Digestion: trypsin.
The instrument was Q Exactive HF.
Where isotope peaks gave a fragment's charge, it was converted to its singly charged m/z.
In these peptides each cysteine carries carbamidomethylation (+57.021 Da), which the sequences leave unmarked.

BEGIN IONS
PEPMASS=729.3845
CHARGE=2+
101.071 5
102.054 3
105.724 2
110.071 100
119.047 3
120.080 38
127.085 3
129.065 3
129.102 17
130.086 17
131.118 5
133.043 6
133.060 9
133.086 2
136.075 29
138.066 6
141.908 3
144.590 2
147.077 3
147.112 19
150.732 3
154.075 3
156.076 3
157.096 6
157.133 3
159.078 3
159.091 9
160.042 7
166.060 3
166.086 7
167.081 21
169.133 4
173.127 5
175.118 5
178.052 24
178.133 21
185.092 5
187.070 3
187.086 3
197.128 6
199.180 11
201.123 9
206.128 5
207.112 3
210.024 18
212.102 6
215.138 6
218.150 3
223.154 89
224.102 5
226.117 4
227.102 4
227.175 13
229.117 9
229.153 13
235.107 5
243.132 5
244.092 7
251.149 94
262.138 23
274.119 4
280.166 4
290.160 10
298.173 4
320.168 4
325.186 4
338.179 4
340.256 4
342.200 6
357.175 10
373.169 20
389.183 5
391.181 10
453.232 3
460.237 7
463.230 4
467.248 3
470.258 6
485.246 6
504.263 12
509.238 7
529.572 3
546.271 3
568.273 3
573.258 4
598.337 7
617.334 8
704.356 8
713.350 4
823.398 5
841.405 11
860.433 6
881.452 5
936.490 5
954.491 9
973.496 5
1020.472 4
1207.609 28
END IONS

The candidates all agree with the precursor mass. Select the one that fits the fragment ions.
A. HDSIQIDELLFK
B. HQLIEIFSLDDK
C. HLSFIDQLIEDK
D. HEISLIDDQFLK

C, sequence HLSFIDQLIEDK. Matched b and y ions per candidate: 1 for A, 2 for B, 13 for C and 1 for D.

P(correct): 99%
What each peak is: 110.071 [imm(H)], 251.149 [b2], 223.154 [a2], 120.080 [imm(F)], 1207.609 [y10], 262.138 [y2], 373.169 [y3-H2O], 147.112 [y1], 130.086 [y1-NH3], 129.102 [y1-H2O], 227.175 [internal LI], 504.263 [y4], 841.405 [b7], 199.180 [internal LI-CO], 391.181 [y3], 357.175 [b6²⁺], 229.117 [internal ID], 201.123 [internal LS], 954.491 [b8], 617.334 [y5], 244.092 [internal DQ], 598.337 [b5], 470.258 [internal IDQL], 215.138 [internal IE-CO], 860.433 [y7], 485.246 [b4], 101.071 [imm(Q)], 823.398 [b7-H2O], 973.496 [y8], 173.127 [internal LS-CO], 936.490 [b8-H2O], 243.132 [internal IE], 235.107 [internal SF], 338.179 [b3], 713.350 [b6], 320.168 [b3-H2O], 207.112 [internal SF-CO], 102.054 [imm(E)], 467.248 [b4-H2O]